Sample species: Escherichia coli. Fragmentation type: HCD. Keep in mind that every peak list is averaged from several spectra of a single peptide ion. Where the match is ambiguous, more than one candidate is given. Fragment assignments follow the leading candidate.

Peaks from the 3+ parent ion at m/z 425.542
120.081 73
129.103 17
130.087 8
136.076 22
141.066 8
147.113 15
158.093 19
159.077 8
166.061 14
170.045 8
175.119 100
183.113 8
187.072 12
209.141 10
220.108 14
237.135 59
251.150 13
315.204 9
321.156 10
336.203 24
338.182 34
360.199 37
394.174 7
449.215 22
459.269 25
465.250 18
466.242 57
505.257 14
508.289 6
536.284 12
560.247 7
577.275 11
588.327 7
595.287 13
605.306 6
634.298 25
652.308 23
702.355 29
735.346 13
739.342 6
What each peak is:
| m/z | ion |
|---|---|
| 136.076 | imm Y |
| 141.066 | int AS-H2O |
| 158.093 | y1-NH3 |
| 159.077 | int AS |
| 175.119 | y1 |
| 187.072 | int GE |
| 209.141 | a2 |
| 237.135 | b2 |
| 321.156 | y2-NH3 |
| 336.203 | b3 |
| 338.182 | y2 |
| 449.215 | y3-NH3 |
| 465.250 | b4 |
| 466.242 | y3 |
| 508.289 | a5 |
| 536.284 | b5 |
| 577.275 | y4-H2O |
| 595.287 | y4 |
| 605.306 | b6-H2O |
| 634.298 | y5-H2O |
| 652.308 | y5 |
| 739.342 | y6 |
Call: VHVEASGEQYR
How sure: 99%
Modified residues: none; Calculated monoisotopic mass: 1273.6051 Da; Cleavages seen: 9 of 10; Protein match: ATP-dependent 6-phosphofructokinase isozyme 2 (pfkB, P06999); Residues: 95-105; Species: Escherichia coli; Order not shown by the fragments: V1-H2